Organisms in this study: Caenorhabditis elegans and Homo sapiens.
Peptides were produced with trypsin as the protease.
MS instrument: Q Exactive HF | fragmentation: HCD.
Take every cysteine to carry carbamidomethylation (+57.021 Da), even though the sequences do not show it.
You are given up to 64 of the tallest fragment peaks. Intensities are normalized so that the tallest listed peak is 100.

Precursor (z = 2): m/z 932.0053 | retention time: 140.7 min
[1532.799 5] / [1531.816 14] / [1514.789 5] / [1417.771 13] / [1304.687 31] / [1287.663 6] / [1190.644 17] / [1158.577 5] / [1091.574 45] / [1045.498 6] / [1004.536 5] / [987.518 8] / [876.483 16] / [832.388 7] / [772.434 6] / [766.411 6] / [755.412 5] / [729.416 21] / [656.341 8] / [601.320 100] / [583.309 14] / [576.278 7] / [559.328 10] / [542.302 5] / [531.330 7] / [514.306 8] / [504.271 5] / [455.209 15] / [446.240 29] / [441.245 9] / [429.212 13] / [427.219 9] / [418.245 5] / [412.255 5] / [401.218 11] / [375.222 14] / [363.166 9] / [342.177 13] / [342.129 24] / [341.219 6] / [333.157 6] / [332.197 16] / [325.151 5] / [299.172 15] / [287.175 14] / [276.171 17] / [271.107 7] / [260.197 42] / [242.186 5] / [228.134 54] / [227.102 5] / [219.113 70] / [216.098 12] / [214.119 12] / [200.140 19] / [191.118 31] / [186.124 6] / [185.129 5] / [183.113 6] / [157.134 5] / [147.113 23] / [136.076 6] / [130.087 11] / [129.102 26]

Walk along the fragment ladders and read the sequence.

Converting the precursor at m/z 932.0053 (2+) to neutral mass gives 1861.996 Da.

The y-ion series, read from the C-terminus, with a start of 19.018 (water plus a proton):
y1 147.113: +128.095 = K
y2 260.197: +113.084 = L/I
y3 375.222: +115.025 = D
y4 504.271: +129.049 = E
y5 601.320: +97.049 = P
y6 729.416: +128.096 = K
y7 876.483: +147.067 = F
y8 1004.536: +128.053 = Q
y9 1091.574: +87.038 = S
y10 1190.644: +99.070 = V
y11 1304.687: +114.043 = N
y12 1417.771: +113.084 = L/I
y13 1531.816: +114.045 = N
Remaining mass between the last y ion and MH+: 331.19 = an open gap

Starting from a proton (1.007), the b series reads from the N-terminus:
b2 219.113: +218.106 = tentatively A + F, order unknown
b3 332.197: +113.084 = L/I
b4 446.240: +114.043 = N
b5 559.328: +113.088 = L/I
b7 772.434: +213.106 = tentatively G + R, or N + V, order unknown
b9 987.518: +215.084 = tentatively N + T, or Q + S, order unknown

Putting the steps together: <gap 218.106>LNLNVSQFKPEDLK. This is not a full sequence. L = Leu or Ile.

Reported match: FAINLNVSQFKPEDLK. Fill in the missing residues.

218.106: FA, 218.106 by calculation
Peptide mass: 1861.994 Da (calculated).

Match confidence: secure, 99%
Fragment matches: [(129.10, "y1-H2O"), (130.09, "y1-NH3"), (147.11, "y1"), (157.13, "AI-CO internal"), (185.13, "AI internal"), (186.12, "NV-CO internal"), (191.12, "a2"), (200.14, "IN-CO internal"), (214.12, "NV internal"), (216.10, "SQ internal"), (219.11, "b2"), (227.10, "PE internal"), (228.13, "IN internal"), (242.19, "y2-H2O"), (260.20, "y2"), (276.17, "FK internal"), (299.17, "AIN internal"), (332.20, "b3"), (341.22, "INL internal"), (342.13, "PED internal"), (342.18, "NLN internal"), (363.17, "SQF internal"), (375.22, "y3"), (412.26, "AINL internal"), (418.25, "a4"), (429.21, "b4-NH3"), (441.25, "NLNV internal"), (446.24, "b4"), (504.27, "y4"), (531.33, "a5"), (542.30, "b5-NH3"), (559.33, "b5"), (583.31, "y5-H2O"), (601.32, "y5"), (656.34, "b6-NH3"), (729.42, "y6"), (755.41, "b7-NH3"), (766.41, "y13++"), (772.43, "b7"), (876.48, "y7"), (987.52, "b9"), (1004.54, "y8"), (1091.57, "y9"), (1190.64, "y10"), (1287.66, "y11-NH3"), (1304.69, "y11"), (1417.77, "y12"), (1514.79, "y13-NH3"), (1531.82, "y13")]